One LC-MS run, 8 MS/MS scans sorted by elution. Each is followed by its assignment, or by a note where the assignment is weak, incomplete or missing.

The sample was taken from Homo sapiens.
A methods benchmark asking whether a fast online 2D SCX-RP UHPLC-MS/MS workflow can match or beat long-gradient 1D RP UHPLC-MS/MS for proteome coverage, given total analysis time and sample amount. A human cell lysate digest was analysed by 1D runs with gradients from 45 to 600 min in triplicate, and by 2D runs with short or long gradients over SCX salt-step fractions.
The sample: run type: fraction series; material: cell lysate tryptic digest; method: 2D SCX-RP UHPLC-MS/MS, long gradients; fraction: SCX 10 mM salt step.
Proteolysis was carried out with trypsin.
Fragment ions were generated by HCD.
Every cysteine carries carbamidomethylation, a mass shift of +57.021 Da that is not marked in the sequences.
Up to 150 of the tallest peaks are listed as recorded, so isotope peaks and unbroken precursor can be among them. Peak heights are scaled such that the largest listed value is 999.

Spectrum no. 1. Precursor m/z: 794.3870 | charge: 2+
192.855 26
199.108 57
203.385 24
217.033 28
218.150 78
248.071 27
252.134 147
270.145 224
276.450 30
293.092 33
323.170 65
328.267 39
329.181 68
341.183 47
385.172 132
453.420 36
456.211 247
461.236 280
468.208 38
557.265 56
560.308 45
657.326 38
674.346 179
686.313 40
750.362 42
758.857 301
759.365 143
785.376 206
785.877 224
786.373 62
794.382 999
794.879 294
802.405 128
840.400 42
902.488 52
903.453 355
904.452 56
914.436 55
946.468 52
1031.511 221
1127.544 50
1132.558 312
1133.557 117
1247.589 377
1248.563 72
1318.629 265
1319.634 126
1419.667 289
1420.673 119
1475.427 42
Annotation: 218.150 = y2 +AK | 461.236 = y4 +N(deam)Q | 560.308 = y5 +V | 674.346 = y6 +N | 802.405 = y7 +Q | 903.453 = y8 +T | 1031.511 = y9 +Q | 1132.558 = y10 +T | 1247.589 = y11 +D | 1318.629 = y12 +A | 1419.667 = y13 +T | 758.857 = y14^2 +P | 270.145 = b3 +APT | 341.183 = b4 +A | 456.211 = b5 +D | 557.265 = b6 +T | 914.436 = b9 +QTQ | 1127.544 = b11 +NV | 329.181 = y3-NH3 | 657.326 = y6-NH3 | 750.362 = y14-NH3^2 | 252.134 = b3-H2O | 323.170 = b4-H2O | 785.376 = prec-H2O^2 | 785.877 = prec-NH3^2 | 794.382 = prec^2 | 199.108 = int(PT) | 385.172 = int(PTAD) | 759.365 = y14^2 iso1 | 786.373 = prec-NH3^2 iso1 | 794.879 = prec^2 iso1 | 904.452 = y8 iso1 | 1133.557 = y10 iso1 | 1319.634 = y12 iso1 | 1420.673 = y13 iso1
Call: APTADTQTQNVN(deam)QAK [0.50]; or APTADTQTQNVNQ(deam)AK [0.45]

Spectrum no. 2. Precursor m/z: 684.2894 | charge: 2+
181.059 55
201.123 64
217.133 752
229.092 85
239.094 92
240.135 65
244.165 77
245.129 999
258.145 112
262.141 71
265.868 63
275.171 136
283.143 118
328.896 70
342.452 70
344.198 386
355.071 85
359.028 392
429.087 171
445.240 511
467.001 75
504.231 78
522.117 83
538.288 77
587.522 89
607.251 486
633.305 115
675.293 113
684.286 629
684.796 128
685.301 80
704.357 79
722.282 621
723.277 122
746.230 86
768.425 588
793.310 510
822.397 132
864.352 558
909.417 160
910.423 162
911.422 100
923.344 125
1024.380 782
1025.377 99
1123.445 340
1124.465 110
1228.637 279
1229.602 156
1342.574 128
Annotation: 275.171 = y2 +QK | 607.251 = y5 +GCD | 722.282 = y6 +N(deam) | 793.310 = y7 +A | 864.352 = y8 +A | 1024.380 = y9 +C | 1123.445 = y10 +V | 245.129 = b2 +PF | 344.198 = b3 +V | 504.231 = b4 +C | 258.145 = y2-NH3 | 217.133 = a2 | 675.293 = prec-H2O^2 | 684.286 = prec^2 | 1025.377 = y9 iso1
Call: PFVCAAN(deam)GCDQK [0.99]

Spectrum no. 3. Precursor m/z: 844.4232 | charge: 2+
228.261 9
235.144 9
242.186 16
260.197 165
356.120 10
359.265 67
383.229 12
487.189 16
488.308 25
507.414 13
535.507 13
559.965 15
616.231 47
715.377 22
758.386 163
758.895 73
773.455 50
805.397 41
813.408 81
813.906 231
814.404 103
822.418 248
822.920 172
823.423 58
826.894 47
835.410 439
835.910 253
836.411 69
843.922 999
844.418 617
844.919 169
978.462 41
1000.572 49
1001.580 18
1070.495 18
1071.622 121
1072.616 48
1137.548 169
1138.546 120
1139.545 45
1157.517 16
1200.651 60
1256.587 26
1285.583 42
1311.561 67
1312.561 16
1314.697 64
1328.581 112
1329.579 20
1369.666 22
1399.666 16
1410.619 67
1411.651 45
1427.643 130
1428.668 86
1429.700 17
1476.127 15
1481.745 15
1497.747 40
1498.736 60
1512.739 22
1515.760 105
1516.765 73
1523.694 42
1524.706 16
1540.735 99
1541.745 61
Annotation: 260.197 = y2 +LK | 359.265 = y3 +V | 488.308 = y4 +E | 773.455 = y6 +RE | 1000.572 = y8 +NL | 1071.622 = y9 +A | 1200.651 = y10 +E | 1314.697 = y11 +N | 1515.760 = y13 +SN | 758.386 = y13^2 | 487.189 = b4 | 616.231 = b5 +E | 1070.495 = b9 | 1328.581 = b11 +EE | 1427.643 = b12 +V | 1540.735 = b13 +L | 242.186 = y2-H2O | 1497.747 = y13-H2O | 1498.736 = y13-NH3 | 356.120 = b3-NH3 | 1311.561 = b11-NH3 | 1410.619 = b12-NH3 | 1523.694 = b13-NH3 | 1512.739 = a13 | 835.410 = prec-NH3^2 | 843.922 = prec^2 | 835.910 = prec-NH3^2 iso1 | 836.411 = prec-NH3^2 iso2 | 844.418 = prec^2 iso1 | 844.919 = prec^2 iso2 | 1001.580 = y8 iso1 | 1072.616 = y9 iso1 | 1312.561 = b11-NH3 iso1 | 1329.579 = b11 iso1 | 1516.765 = y13 iso1 | 1524.706 = b13-NH3 iso1 | 1541.745 = b13 iso1
Call: (carb)-QSNNEANLREEVLK via the M+1 peak [0.90]

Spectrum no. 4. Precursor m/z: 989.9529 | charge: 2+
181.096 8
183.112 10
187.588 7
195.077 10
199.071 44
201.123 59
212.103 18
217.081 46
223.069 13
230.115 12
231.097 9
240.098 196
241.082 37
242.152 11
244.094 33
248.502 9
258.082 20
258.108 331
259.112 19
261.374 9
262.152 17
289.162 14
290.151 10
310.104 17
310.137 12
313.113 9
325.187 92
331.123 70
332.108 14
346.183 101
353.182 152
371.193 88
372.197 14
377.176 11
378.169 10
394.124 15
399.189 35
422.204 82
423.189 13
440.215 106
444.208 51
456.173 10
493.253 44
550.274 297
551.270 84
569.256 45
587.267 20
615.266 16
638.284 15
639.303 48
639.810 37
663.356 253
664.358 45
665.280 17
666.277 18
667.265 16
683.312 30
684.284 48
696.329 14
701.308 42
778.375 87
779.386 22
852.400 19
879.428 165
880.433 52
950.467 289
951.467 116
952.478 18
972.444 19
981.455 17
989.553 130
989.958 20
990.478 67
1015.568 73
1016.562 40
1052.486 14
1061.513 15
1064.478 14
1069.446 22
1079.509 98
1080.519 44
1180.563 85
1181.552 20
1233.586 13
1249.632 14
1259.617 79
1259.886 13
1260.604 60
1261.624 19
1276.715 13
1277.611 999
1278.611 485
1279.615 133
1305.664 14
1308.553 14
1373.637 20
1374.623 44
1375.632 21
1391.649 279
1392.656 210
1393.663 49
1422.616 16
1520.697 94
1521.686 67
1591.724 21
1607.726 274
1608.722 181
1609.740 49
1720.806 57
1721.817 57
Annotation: 289.162 = y2 +NR | 346.183 = y3 +G | 493.253 = y4 +F | 550.274 = y5 +G | 663.356 = y6 +I | 778.375 = y7 +D | 879.428 = y8 +T | 950.467 = y9 +A | 1079.509 = y10 +E | 1180.563 = y11 +T | 1277.611 = y12 +P | 639.303 = y12^2 | 1391.649 = y13 +N | 696.329 = y13^2 | 1520.697 = y14 +E | 1607.726 = y15 +S | 1720.806 = y16 +I | 258.108 = b2 +EQ | 371.193 = b3 +I | 587.267 = b5 +SE | 701.308 = b6 +N | 1061.513 = y10-H2O | 1373.637 = y13-H2O | 1374.623 = y13-NH3 | 852.400 = y16-NH3^2 | 240.098 = b2-H2O | 241.082 = b2-NH3 | 353.182 = b3-H2O | 440.215 = b4-H2O | 569.256 = b5-H2O | 684.284 = b6-NH3 | 230.115 = a2 | 183.112 = int(IS-H2O) | 199.071 = int(SE-H2O) | 201.123 = int(IS) | 212.103 = int(NP) | 217.081 = int(SE) | 231.097 = int(TE) | 242.152 = int(QI) | 244.094 = int(EN) | 313.113 = int(SEN-H2O) | 331.123 = int(SEN) | 399.189 = int(PTEA) | 444.208 = int(ISEN) | 259.112 = b2 iso1 | 372.197 = b3 iso1 | 639.810 = y12^2 iso1 | 664.358 = y6 iso1 | 880.433 = y8 iso1 | 951.467 = y9 iso1 | 952.478 = y9 iso2 | 1080.519 = y10 iso1 | 1278.611 = y12 iso1 | 1279.615 = y12 iso2 | 1375.632 = y13-NH3 iso1 | 1392.656 = y13 iso1 | 1393.663 = y13 iso2 | 1608.722 = y15 iso1 | 1721.817 = y16 iso1
Call: EQISENPTEATDIGFGNR via the M+1 peak [0.90]

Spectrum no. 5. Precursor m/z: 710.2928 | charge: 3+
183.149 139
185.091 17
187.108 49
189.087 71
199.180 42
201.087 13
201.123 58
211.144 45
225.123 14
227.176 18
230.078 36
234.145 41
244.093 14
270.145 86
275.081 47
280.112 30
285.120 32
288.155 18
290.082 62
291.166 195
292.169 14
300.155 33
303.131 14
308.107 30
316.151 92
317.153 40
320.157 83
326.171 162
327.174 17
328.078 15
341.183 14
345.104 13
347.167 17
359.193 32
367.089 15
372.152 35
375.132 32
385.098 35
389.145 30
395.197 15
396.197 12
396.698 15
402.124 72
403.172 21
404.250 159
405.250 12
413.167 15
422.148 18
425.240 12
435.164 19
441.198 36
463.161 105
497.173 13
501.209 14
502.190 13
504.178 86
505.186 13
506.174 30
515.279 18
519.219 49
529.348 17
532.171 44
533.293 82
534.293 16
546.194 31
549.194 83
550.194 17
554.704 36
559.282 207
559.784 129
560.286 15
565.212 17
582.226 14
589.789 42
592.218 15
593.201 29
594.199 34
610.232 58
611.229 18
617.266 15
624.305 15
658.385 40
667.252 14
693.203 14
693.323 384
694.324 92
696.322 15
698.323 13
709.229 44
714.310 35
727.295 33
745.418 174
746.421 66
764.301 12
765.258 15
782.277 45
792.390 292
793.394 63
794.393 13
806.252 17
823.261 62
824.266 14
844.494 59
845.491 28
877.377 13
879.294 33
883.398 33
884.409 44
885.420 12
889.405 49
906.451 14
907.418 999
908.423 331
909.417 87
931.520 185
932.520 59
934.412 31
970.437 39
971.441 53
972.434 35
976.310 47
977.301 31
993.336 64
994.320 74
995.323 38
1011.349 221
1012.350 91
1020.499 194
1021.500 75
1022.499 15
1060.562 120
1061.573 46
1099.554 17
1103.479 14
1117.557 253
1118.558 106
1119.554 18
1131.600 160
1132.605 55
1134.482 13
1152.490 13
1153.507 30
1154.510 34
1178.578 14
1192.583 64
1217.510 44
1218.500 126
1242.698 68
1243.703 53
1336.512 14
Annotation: 234.145 = y2 +SK | 291.166 = y3 +G | 404.250 = y4 +I | 533.293 = y5 +E | 693.323 = y6 +C | 347.167 = y6^2 | 792.390 = y7 +V | 396.698 = y7^2 | 907.418 = y8 +D | 1020.499 = y9 +I | 1117.557 = y10 +P | 559.282 = y10^2 | 189.087 = b2 +ST | 303.131 = b3 +N | 463.161 = b4 +C | 610.232 = b5 +F | 667.252 = b6 +G | 782.277 = b7 +D | 1011.349 = b9 +ND | 1336.512 = b12 +PID | 515.279 = y5-H2O | 889.405 = y8-H2O | 1099.554 = y10-H2O | 285.120 = b3-H2O | 592.218 = b5-H2O | 593.201 = b5-NH3 | 879.294 = b8-NH3 | 993.336 = b9-H2O | 994.320 = b9-NH3 | 435.164 = a4 | 183.149 = int(PI-CO) | 211.144 = int(PI) | 230.078 = int(DN) | 275.081 = int(NC) | 280.112 = int(CF-CO) | 290.082 = int(CE) | 300.155 = int(EIG) | 308.107 = int(CF) | 326.171 = int(DPI) | 345.104 = int(DND) | 375.132 = int(DVC) | 389.145 = int(VCE) | 402.124 = int(GDND) | 422.148 = int(NCF) | 425.240 = int(PIDV) | 441.198 = int(DPID) | 504.178 = int(DVCE) | 714.310 = int(PIDVCE) | 292.169 = y3 iso1 | 327.174 = int(DPI) iso1 | 405.250 = y4 iso1 | 505.186 = int(DVCE) iso1 | 534.293 = y5 iso1 | 559.784 = y10^2 iso1 | 560.286 = y10^2 iso2 | 594.199 = b5-NH3 iso1 | 694.324 = y6 iso1 | 793.394 = y7 iso1 | 794.393 = y7 iso2 | 908.423 = y8 iso1 | 995.323 = b9-NH3 iso1 | 1012.350 = b9 iso1 | 1021.500 = y9 iso1 | 1022.499 = y9 iso2 | 1118.558 = y10 iso1 | 1119.554 = y10 iso2
Call: STNCFGDNDPIDVCEIGSK via the M+1 peak [0.90]

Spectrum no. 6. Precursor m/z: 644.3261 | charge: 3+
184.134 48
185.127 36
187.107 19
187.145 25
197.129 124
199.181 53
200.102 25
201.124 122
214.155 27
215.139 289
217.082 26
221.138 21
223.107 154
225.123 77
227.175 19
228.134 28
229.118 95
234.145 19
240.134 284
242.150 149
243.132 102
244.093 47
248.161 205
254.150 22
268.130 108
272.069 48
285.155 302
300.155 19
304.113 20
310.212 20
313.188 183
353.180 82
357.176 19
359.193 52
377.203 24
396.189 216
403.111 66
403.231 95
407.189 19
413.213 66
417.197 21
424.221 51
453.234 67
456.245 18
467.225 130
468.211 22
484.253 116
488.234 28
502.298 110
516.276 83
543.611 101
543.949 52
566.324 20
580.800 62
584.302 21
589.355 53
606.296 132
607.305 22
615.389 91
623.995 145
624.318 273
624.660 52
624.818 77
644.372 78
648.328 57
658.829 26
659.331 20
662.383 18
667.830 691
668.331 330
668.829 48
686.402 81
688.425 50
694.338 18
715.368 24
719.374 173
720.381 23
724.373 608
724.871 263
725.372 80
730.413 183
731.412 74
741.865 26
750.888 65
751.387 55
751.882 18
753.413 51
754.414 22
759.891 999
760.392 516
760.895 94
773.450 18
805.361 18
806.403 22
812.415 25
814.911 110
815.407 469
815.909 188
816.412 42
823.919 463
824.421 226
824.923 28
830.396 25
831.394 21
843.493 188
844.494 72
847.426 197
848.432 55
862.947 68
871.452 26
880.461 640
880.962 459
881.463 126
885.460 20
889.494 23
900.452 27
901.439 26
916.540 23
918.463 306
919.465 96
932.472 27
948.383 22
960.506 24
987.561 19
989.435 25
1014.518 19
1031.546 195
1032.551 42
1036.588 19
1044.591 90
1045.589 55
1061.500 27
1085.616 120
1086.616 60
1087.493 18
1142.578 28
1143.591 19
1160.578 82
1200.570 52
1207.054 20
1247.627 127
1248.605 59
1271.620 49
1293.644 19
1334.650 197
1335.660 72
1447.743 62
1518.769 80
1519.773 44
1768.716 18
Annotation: 248.161 = y2 +TK | 377.203 = y3 +E | 648.328 = y5 +RD | 719.374 = y6 +A | 847.426 = y7 +Q | 424.221 = y7^2 | 918.463 = y8 +A | 1031.546 = y9 +L | 516.276 = y9^2 | 1160.578 = y10 +E | 580.800 = y10^2 | 1247.627 = y11 +S | 624.318 = y11^2 | 1334.650 = y12 +S | 667.830 = y12^2 | 1447.743 = y13 +L | 724.373 = y13^2 | 1518.769 = y14 +A | 759.891 = y14^2 | 823.919 = y15^2 +Q | 880.461 = y16^2 +L | 285.155 = b2 +(carb)-QL | 413.213 = b3 +Q | 484.253 = b4 +A | 900.452 = b8 | 359.193 = y3-H2O | 830.396 = y7-NH3 | 901.439 = y8-NH3 | 1014.518 = y9-NH3 | 1142.578 = y10-H2O | 658.829 = y12-H2O^2 | 715.368 = y13-H2O^2 | 750.888 = y14-H2O^2 | 814.911 = y15-H2O^2 | 815.407 = y15-NH3^2 | 871.452 = y16-H2O^2 | 268.130 = b2-NH3 | 396.189 = b3-NH3 | 467.225 = b4-NH3 | 185.127 = int(AL) | 200.102 = int(QA) | 201.124 = int(LS) | 214.155 = int(LQ-CO) | 215.139 = int(EL-CO) | 217.082 = int(SE) | 225.123 = int(EL-H2O) | 242.150 = int(LQ) | 243.132 = int(EL) | 304.113 = int(SSE) | 313.188 = int(LQA) | 417.197 = int(LSSE) | 624.818 = y11^2 iso1 | 659.331 = y12-H2O^2 iso1 | 668.331 = y12^2 iso1 | 668.829 = y12^2 iso2 | 720.381 = y6 iso1 | 724.871 = y13^2 iso1 | 725.372 = y13^2 iso2 | 751.387 = y14-H2O^2 iso1 | 751.882 = y14-H2O^2 iso2 | 760.392 = y14^2 iso1 | 760.895 = y14^2 iso2 | 815.909 = y15-NH3^2 iso1 | 816.412 = y15-NH3^2 iso2 | 824.421 = y15^2 iso1 | 824.923 = y15^2 iso2 | 831.394 = y7-NH3 iso1 | 848.432 = y7 iso1 | 880.962 = y16^2 iso1 | 881.463 = y16^2 iso2 | 919.465 = y8 iso1 | 1032.551 = y9 iso1 | 1143.591 = y10-H2O iso1 | 1335.660 = y12 iso1 | 1519.773 = y14 iso1
Call: (carb)-QLQALSSELAQARDETK [0.90]

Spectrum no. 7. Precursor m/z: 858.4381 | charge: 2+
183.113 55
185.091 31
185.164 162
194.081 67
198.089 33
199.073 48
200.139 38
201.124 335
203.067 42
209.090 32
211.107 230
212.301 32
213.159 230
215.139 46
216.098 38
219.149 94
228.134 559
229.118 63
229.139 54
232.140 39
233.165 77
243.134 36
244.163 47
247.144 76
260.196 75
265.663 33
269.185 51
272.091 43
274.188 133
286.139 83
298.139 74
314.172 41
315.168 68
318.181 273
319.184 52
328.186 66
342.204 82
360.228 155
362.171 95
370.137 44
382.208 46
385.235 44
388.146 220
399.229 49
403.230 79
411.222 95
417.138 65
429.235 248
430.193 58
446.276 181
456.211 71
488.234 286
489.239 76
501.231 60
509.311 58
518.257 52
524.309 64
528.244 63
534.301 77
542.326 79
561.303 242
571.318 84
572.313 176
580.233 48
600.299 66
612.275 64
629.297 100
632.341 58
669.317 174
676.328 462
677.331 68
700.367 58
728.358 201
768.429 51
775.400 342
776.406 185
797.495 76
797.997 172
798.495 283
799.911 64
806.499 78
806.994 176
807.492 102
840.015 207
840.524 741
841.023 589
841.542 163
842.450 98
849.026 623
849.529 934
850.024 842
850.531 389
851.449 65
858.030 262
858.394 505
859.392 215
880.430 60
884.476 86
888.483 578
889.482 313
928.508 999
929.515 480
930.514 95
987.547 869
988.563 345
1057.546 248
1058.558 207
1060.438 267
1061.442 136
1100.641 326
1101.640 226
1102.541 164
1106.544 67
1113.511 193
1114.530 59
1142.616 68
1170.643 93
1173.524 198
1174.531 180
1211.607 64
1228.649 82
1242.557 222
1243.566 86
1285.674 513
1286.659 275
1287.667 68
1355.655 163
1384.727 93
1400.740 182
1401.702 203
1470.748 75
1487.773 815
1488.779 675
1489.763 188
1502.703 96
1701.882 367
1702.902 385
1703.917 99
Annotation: 260.196 = y2 +IK | 446.276 = y3 +W | 561.303 = y4 +D | 676.328 = y5 +D | 775.400 = y6 +V | 888.483 = y7 +L | 987.547 = y8 +V | 1100.641 = y9 +I | 1400.740 = y12 +DGQ | 1487.773 = y13 +S | 228.134 = b2 +VQ | 315.168 = b3 +S | 430.193 = b4 +D | 728.358 = b7 +GQI | 1470.748 = y13-NH3 | 799.911 = y14-NH3^2 | 211.107 = b2-NH3 | 298.139 = b3-NH3 | 200.139 = a2 | 700.367 = a7 | 328.186 = int(LVD) | 388.146 = int(QSDG) | 417.138 = int(DDW) | 229.139 = b2 iso1 | 677.331 = y5 iso1 | 776.406 = y6 iso1 | 889.482 = y7 iso1 | 1101.640 = y9 iso1 | 1488.779 = y13 iso1
Call: VQSDGQIVLVDDWIK via the M+1 peak [0.90]

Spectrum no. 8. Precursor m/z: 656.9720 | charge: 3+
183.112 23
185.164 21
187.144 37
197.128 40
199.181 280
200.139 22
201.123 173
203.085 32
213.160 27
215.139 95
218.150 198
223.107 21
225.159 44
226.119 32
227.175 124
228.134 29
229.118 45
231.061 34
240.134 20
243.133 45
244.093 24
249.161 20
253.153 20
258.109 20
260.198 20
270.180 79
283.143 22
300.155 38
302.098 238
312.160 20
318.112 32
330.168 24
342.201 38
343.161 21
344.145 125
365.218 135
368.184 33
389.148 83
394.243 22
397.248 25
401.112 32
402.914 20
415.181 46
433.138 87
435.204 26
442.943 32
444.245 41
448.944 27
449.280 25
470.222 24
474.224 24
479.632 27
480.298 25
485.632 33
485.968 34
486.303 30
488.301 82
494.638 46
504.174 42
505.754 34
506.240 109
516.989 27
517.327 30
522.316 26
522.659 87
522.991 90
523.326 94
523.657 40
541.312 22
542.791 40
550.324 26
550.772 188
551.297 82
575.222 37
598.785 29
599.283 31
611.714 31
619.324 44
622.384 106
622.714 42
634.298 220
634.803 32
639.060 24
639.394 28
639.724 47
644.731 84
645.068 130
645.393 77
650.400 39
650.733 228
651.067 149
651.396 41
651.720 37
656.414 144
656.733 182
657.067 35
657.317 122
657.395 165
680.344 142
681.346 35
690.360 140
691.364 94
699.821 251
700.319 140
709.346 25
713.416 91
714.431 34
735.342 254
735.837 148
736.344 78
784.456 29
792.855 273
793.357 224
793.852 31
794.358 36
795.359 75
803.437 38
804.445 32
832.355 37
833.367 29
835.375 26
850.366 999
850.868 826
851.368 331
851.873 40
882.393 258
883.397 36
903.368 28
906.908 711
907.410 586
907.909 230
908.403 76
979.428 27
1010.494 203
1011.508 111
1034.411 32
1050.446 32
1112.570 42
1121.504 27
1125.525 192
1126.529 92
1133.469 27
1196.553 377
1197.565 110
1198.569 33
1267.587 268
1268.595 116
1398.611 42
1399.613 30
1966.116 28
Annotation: 218.150 = y2 +AK | 365.218 = y3 +F | 183.112 = y3^2 | 551.297 = y4 +W | 680.344 = y5 +E | 795.359 = y6 +D | 882.393 = y7 +S | 1010.494 = y8 +K | 505.754 = y8^2 | 1125.525 = y9 +D | 1196.553 = y10 +A | 598.785 = y10^2 | 1267.587 = y11 +A | 634.298 = y11^2 | 1398.611 = y12 +M | 699.821 = y12^2 | 735.342 = y13^2 +A | 792.855 = y14^2 +D | 850.366 = y15^2 +D | 906.908 = y16^2 +L | 270.180 = b2 +(carb)-LL | 200.139 = y2-H2O | 201.123 = y2-NH3 | 203.085 = int(AM) | 229.118 = int(LD) | 231.061 = int(DD) | 258.109 = int(AAD) | 302.098 = int(DDA) | 318.112 = int(DAM) | 344.145 = int(LDD) | 389.148 = int(DAMA) | 415.181 = int(LDDA) | 433.138 = int(DDAM) | 599.283 = y10^2 iso1 | 634.803 = y11^2 iso1 | 681.346 = y5 iso1 | 700.319 = y12^2 iso1 | 793.357 = y14^2 iso1 | 793.852 = y14^2 iso2 | 794.358 = y14^2 iso3 | 850.868 = y15^2 iso1 | 851.368 = y15^2 iso2 | 851.873 = y15^2 iso3 | 883.397 = y7 iso1 | 907.410 = y16^2 iso1 | 907.909 = y16^2 iso2 | 908.403 = y16^2 iso3 | 1126.529 = y9 iso1 | 1197.565 = y10 iso1 | 1198.569 = y10 iso2 | 1268.595 = y11 iso1 | 1399.613 = y12 iso1
Call: (carb)-LLDDAMAADKSDEWFAK [0.99]